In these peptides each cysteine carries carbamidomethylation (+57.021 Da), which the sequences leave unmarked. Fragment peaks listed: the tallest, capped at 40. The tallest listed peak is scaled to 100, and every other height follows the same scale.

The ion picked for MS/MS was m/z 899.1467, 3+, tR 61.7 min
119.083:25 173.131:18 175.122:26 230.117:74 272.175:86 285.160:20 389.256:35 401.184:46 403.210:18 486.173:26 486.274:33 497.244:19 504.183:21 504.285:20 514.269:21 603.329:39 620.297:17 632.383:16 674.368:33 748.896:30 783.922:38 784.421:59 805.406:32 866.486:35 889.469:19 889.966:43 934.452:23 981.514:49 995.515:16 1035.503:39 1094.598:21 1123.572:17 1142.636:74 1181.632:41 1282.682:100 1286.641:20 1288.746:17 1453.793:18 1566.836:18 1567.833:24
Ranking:
1. SLGGAIIHPTIEVMQLTEMASINNR, probability 90%
Chemical formula: C115H195N33O37S2; Monoisotopic mass: 2694.3833 Da; Bond coverage: 8 of 24; Protein: NAD kinase (ppnKA, A0A1D2LYB7); Residues: 165-189; Neutral mass: 2694.418 Da; Order taken from the database: S1-V13, M14-L16, S21-I22
Assignments:
a2	173.13
y1	175.12
y3	403.21
y5	603.33
y6	674.37
y7	805.41
y8	934.45
y9	1035.50
b13	1288.75

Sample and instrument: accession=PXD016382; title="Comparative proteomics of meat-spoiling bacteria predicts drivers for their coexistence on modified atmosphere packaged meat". Experimental condition: material: bacterial cells; medium: meat simulation medium; time: exponential growth phase. The proteins underwent trypsin digestion. Recorded with HCD fragmentation (instrument: Q Exactive HF-X).